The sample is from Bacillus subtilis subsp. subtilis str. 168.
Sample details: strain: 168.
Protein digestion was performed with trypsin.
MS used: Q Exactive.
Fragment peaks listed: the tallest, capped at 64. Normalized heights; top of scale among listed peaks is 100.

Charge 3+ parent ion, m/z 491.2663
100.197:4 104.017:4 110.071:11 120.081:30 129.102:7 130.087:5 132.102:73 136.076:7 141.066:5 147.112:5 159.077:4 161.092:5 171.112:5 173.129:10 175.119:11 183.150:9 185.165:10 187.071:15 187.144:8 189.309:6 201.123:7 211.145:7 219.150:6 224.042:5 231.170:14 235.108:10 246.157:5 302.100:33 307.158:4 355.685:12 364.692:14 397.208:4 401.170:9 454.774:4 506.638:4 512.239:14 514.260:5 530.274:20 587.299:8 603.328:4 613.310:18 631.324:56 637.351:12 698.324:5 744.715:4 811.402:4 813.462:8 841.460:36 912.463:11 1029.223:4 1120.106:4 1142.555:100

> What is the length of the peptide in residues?
The peptide is 13 residues long.

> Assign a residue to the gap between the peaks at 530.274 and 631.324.
Spacing 101.050 -> threonine (T), residue mass 101.048.

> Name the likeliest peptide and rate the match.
{"RIMETPIADDVVL": "confident"}

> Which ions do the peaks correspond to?
132.102 is y1+; 159.077 is int. AD-CO; 183.150 is int. PI-CO; 187.071 is int. AD; 201.123 is b3++; 211.145 is int. PI; 231.170 is y2+; 302.100 is int. ADD; 307.158 is b5-H2O++; 355.685 is b6-H2O++; 364.692 is b6++; 397.208 is int. PIAD; 401.170 is int. ADDV; 512.239 is int. PIADD; 530.274 is b4+; 603.328 is a5+; 613.310 is b5-H2O+; 631.324 is b5+; 813.462 is a7+; 841.460 is b7+; 1142.555 is b10+

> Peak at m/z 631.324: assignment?
The signal at m/z 631.324 corresponds to b5+, namely the first 5 residues (RIMET), charge 1+.

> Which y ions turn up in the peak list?
y1 and y2.

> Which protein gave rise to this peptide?
L-asparaginase 1 (ansA, P26900), residues 317 to 329.